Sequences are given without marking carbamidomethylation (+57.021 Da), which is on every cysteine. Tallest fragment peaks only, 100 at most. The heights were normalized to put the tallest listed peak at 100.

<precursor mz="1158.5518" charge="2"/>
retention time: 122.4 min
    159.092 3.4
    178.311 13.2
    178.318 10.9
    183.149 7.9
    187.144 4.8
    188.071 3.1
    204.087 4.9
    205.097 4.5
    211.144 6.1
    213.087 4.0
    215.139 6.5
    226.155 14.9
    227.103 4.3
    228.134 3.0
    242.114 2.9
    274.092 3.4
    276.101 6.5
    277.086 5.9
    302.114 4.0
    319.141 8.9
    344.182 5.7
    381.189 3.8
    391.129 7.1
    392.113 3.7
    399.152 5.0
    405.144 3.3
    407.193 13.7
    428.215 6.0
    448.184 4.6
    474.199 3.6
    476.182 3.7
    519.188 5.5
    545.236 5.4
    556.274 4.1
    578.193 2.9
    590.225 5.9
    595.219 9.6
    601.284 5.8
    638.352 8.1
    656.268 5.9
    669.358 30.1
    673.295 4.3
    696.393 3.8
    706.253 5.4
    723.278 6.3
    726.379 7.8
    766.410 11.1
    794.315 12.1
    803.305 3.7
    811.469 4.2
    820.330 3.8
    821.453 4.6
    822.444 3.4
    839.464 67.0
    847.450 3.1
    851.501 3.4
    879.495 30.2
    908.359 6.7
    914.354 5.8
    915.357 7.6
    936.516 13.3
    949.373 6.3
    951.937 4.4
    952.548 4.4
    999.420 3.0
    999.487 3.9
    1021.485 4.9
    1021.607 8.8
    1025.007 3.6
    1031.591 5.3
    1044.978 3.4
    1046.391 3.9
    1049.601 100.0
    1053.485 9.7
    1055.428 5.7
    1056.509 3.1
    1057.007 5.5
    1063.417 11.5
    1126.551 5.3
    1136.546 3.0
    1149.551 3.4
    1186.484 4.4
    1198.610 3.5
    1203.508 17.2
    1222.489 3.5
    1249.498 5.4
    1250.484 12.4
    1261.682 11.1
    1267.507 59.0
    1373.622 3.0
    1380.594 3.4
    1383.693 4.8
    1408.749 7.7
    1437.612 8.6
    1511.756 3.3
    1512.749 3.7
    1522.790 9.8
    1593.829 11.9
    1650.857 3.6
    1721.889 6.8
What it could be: {"PLPKSDQIGLPDFNAGAM[Oxidation]ENW": "99%"}
Molecular formula: C103H154N26O33S | Mass error: -0.1 ppm | Explained intensity: 65% | Bond coverage: 15 of 20 | Source protein: Aminopeptidase N (ANPEP, P15144) | Protein positions: 337-357 | Organism: Homo sapiens | Order not fixed by the main ion series: P1-L2, P3-D6, P11-D12
Marked peaks: 1049.60 b10, 1267.51 y11, 879.50 b8, 669.36 internal PKSDQI, 1203.51 y11-CH4SO, 226.16 internal PK, 936.52 b9, 1250.48 y11-NH3, 794.32 y7, 1593.83 b15, 766.41 b7, 1261.68 b12, 1522.79 b14, 1053.49 y19^2, 595.22 y4, 319.14 y2, 1021.61 a10, 1437.61 y13, 638.35 b6, 183.15 a2, 1408.75 b13, 391.13 internal M[Oxidation]EN, 1721.89 b17, 908.36 y8, 276.10 internal GAM[Oxidation], 723.28 y6, 211.14 b2, 428.22 internal PKSD, 277.09 internal M[Oxidation]E, 1055.43 y9, 1057.01 b20^2 iso1, 1249.50 y11-H2O, 545.24 internal PDFNA, 706.25 y6-NH3, 1031.59 b10-H2O, 1126.55 parent-CH4SO^2, 1021.49 y19-CH4SO^2, 448.18 y3, 205.10 y1, 556.27 internal PKSDQ, 213.09 internal PD, 302.11 y2-NH3, 999.49 b19^2, 474.20 internal PDFN, 1650.86 b16, 1149.55 parent-H2O^2, 159.09 imm W, 1044.98 y19-NH3^2, 1380.59 y12, 851.50 a8, 405.14 internal GAM[Oxidation]E, 1056.51 b20^2, 1373.62 y13-CH4SO, 578.19 y4-NH3

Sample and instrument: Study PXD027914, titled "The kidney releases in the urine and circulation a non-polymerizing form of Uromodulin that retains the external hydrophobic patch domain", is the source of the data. Species of origin: Homo sapiens. The sample: method: Orbitrap Fusion Lumos, chymotrypsin digest, EThcD. Cleavage enzyme: chymotrypsin. Fragmentation was done with HCD.